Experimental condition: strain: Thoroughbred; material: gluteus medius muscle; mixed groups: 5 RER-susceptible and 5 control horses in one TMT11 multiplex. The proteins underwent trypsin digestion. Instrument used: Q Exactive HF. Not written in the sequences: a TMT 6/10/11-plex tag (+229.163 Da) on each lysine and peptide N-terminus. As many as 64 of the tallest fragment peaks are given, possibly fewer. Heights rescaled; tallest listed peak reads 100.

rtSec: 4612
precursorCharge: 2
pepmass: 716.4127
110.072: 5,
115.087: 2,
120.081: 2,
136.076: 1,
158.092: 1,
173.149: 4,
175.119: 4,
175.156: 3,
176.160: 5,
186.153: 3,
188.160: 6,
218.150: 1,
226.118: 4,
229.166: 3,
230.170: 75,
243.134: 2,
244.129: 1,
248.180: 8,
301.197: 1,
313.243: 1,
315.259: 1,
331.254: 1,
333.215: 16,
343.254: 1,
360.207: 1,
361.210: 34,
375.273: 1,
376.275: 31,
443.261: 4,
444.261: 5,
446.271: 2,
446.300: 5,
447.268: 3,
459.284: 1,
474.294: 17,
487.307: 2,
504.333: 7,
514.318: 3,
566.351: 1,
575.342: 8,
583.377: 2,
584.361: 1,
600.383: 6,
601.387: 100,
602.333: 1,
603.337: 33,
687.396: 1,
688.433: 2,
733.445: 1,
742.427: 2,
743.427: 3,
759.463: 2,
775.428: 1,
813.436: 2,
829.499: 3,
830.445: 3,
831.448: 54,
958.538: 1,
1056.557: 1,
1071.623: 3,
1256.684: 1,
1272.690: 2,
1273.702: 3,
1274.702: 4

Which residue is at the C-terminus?
Residue: lysine (K).

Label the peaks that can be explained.
y1+ +K (376.275), y2+ +Q (504.333), y3+ +P (601.387), y5+ +LD (829.499), y6+ +E (958.538), y7+ +L (1071.623), b1+ +M (361.210), b2+ +L (474.294), b3+ +E (603.337), b5+ +LD (831.448), b7+ +PQ (1056.557), y2-NH3+ (487.307), y3-H2O+ (583.377), y3-NH3+ (584.361), b5-H2O+ (813.436), a1+ (333.215), a2+ (446.300), a3+ (575.342), internal PQ (226.118), internal LE (243.134), whole tag (230.170)

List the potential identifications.
MLELDPQK
Confidence in the match: firm
Competing matches: n/a

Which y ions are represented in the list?
y1, y2, y3, y5, y6 and y7.

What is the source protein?
Acetyl-CoA acetyltransferase, mitochondrial (ACAT1, F7CE45), residues 366 to 373 (shared; other genes: 1).

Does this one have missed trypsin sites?
No.